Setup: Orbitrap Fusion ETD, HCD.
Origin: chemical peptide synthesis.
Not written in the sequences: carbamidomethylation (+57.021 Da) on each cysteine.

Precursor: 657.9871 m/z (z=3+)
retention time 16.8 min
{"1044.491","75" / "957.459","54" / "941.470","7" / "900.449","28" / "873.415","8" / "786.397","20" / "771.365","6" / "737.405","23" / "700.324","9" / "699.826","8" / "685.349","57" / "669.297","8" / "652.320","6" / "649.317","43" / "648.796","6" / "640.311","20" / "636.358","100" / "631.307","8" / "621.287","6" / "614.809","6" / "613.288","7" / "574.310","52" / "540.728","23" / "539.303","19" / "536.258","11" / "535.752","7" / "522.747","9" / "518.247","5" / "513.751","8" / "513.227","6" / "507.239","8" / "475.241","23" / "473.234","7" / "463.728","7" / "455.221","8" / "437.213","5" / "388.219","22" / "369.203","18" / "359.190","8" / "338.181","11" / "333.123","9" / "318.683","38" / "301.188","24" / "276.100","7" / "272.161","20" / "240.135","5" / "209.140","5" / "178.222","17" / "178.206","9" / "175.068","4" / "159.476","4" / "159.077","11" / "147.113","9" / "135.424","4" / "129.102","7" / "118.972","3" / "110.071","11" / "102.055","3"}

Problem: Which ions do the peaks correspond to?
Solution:
* 110.071 = H immonium
* 318.683 = y6^2+
* 338.181 = b3
* 369.203 = y3
* 437.213 = b8^2+
* 463.728 = b9-H2O^2+
* 475.241 = b4
* 507.239 = b10-H2O^2+
* 535.752 = b11-H2O^2+
* 539.303 = y5
* 574.310 = b5
* 636.358 = y6
* 652.320 = precursor-NH3^3+
* 699.826 = y14^2+
* 700.324 = y14^2+ isotope
* 737.405 = y7
* 786.397 = b7
* 873.415 = b8
* 941.470 = y9

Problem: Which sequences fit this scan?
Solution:
* SLHHVPDSASGM[Oxidation]TPGLGHR	99%

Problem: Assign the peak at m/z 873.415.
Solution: Peak at m/z 873.415, assigned b8: the first 8 residues (SLHHVPDS), charge 1+.

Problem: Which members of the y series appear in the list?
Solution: y3, y5, y6, y7, y9 and y14.

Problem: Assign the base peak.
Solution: The annotation at m/z 636.358 is y6, which stands for the last 6 residues (PGLGHR), charge 1+.